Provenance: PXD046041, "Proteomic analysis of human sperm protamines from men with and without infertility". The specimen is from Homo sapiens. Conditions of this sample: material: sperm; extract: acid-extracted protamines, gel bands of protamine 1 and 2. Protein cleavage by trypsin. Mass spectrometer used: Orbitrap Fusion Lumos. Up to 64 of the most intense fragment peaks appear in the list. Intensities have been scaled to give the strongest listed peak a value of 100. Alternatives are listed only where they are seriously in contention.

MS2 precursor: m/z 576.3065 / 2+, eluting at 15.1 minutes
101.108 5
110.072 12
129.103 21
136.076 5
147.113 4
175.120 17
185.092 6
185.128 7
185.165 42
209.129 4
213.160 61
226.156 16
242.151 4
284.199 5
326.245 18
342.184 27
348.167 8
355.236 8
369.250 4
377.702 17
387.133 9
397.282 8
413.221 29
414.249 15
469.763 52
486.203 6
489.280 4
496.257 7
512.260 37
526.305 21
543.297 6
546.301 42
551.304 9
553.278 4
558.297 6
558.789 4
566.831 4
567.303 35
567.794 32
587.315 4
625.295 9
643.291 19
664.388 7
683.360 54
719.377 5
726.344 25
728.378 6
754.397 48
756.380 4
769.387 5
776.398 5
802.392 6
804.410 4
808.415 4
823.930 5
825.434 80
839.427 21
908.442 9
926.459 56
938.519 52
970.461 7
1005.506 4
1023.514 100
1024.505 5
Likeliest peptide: KPSLTESSFR, 99%
Calculated mass: 1150.5982 Da
Backbone bonds with an ion: 7 of 9
Source protein: Protein SPATA31F1 (SPATA31F1, Q6ZU69)
Protein positions: 1203-1212
Order taken from the database: S7-F9
Peaks accounted for:
y9: 1023.514
y8: 926.459
y9++: 512.260
parent-H2O++: 567.303
parent-NH3++: 567.794
y6: 726.344
y7: 839.427
y1: 175.120
b2: 226.156
y8-H2O: 908.442
y5: 625.295
y4: 496.257
a1: 101.108
b2-NH3: 209.129
y9-H2O: 1005.506